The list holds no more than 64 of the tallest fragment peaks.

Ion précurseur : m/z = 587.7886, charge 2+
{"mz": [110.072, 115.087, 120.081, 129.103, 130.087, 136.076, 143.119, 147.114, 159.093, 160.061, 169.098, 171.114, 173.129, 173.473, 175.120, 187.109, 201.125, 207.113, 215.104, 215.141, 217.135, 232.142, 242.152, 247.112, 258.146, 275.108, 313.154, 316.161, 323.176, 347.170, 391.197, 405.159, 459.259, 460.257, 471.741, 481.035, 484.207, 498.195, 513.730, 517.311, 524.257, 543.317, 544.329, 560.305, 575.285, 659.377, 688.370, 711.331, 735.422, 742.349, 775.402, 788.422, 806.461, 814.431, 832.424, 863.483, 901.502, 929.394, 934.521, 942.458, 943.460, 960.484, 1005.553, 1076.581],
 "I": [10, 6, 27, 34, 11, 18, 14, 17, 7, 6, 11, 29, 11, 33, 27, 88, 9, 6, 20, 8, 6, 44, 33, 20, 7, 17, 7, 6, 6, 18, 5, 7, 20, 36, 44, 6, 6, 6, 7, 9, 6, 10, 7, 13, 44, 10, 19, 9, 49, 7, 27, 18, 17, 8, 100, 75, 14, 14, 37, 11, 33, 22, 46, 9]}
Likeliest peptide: DVQGSLDLDGR
Estimated confidence: confident
Could also be: none found
PTMs: none | Chemical formula: C47H79N15O20 | Monoisotopic mass: 1173.5626 Da | Error: +0.1 ppm | Matched intensity: 42% | Bonds covered: 9 of 10 | Order not shown by the fragments: D1-V2
Peaks accounted for:
173.129 → int. SL-CO
175.120 → y1
187.109 → a2
201.125 → int. SL
215.104 → b2
232.142 → y2
258.146 → int. GSL
347.170 → y3
460.257 → y4
471.741 → y9-H2O 2+
575.285 → y5
688.370 → y6
775.402 → y7
832.424 → y8
943.460 → y9-NH3
960.484 → y9

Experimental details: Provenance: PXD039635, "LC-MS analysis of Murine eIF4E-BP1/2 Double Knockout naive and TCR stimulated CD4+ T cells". The sample comes from Mus musculus. Proteomes of naive CD4+ T cells from eIF4E-BP1/2 double knockout and wild type mice are compared before and after 48 h TCR stimulation. The design tests the effect of loss of the eIF4E-binding proteins and of T cell stimulation. Sorted naive CD4+ T cells lysed in RIPA, run into a stacking gel band, reduced, alkylated, trypsin digested; nanoLC (C18, 3 h gradient) on Orbitrap Fusion, HCD. Recorded for this sample: material: CD4+ T cells. The protein sample was treated with trypsin for digestion. Recorded on Orbitrap Fusion.